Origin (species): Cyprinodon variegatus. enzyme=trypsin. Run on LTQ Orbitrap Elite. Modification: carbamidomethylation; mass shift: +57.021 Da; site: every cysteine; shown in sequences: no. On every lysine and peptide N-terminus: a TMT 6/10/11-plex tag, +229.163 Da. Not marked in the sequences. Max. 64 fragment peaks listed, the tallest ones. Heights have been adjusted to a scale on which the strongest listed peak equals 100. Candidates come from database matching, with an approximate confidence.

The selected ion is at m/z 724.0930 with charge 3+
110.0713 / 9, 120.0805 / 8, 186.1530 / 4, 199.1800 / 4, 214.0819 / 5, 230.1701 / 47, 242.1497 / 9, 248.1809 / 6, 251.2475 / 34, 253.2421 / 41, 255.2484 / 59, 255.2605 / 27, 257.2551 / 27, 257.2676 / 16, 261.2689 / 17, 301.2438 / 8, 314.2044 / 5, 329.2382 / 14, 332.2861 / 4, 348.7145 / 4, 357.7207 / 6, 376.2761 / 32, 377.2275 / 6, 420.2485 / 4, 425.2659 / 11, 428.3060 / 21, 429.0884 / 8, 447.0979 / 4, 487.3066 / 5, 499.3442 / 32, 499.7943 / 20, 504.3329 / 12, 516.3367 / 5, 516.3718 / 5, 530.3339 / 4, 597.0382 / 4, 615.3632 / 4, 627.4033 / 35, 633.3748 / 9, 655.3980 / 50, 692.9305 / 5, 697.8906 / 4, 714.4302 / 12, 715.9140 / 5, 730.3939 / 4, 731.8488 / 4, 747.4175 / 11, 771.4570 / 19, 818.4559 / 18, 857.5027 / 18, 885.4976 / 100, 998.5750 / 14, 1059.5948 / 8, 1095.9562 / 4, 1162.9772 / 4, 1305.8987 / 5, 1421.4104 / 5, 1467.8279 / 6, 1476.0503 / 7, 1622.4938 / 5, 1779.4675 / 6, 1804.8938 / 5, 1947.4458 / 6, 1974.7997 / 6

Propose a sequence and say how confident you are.
VVAQSGNIIAGIANEQK [almost certain, 99%]

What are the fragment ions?
* 376.2761 = y1
* 504.3329 = y2
* 633.3748 = y3
* 747.4175 = y4
* 818.4559 = y5
* 1059.5948 = y8
* 329.2382 = b1
* 428.3060 = b2
* 499.3442 = b3
* 627.4033 = b4
* 714.4302 = b5
* 771.4570 = b6
* 885.4976 = b7
* 998.5750 = b8
* 487.3066 = y2-NH3
* 615.3632 = y3-H2O
* 730.3939 = y4-NH3
* 301.2438 = a1
* 857.5027 = a7
* 242.1497 = IAG internal
* 230.1701 = whole tag